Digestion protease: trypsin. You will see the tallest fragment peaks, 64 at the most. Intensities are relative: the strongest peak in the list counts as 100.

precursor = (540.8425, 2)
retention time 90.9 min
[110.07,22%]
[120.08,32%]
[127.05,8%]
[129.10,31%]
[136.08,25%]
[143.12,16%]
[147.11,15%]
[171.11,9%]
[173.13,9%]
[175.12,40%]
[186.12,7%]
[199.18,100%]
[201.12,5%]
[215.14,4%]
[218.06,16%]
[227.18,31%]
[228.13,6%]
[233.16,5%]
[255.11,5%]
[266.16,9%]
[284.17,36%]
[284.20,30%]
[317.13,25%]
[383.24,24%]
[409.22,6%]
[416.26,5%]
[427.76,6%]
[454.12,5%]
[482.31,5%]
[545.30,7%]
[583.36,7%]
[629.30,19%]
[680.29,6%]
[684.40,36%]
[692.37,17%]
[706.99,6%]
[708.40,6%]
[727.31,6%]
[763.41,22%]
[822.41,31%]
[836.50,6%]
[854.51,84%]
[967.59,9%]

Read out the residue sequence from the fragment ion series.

In neutral form, the 2+ precursor at m/z 540.8425 has a mass of 1079.670 Da.

y ladder, starting at 19.018 for water plus a proton, read from the C-terminus:
y1 147.11: +128.09 = K
y2 284.17: +137.06 = H
y3 383.24: +99.07 = V
y4 482.31: +99.07 = V
y5 583.36: +101.05 = T
y6 684.40: +101.04 = T
y8 854.51: +170.11 = a mass that would fit A + V, or G + L/I
y9 967.59: +113.08 = L/I
Last y ion to whole peptide (MH+): 113.09 = L/I

Stepping through the b ions from the N-terminus, beginning from a proton (1.007):
b2 227.18: +226.17 = maybe L/I + L/I
b3 284.20: +57.02 = G

Between the cleavages of b 284.20 and y 684.40, by the precursor mass: 113.08 = L/I

The matching peptide is LLGLTTVVHK; 1079.670 Da is its calculated mass. Caveat: nothing in these steps tells L from I.

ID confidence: 0.99
Peak identities: {"110.07": "H immonium", "129.10": "y1-H2O", "143.12": "internal LG-CO", "147.11": "y1", "171.11": "internal LG", "173.13": "internal TV-CO", "199.18": "a2", "201.12": "internal TV", "215.14": "internal LT", "227.18": "b2", "266.16": "y2-H2O", "284.17": "y2", "284.20": "b3", "383.24": "y3", "427.76": "y8++", "482.31": "y4", "583.36": "y5", "684.40": "y6", "836.50": "y8-H2O", "854.51": "y8", "967.59": "y9"}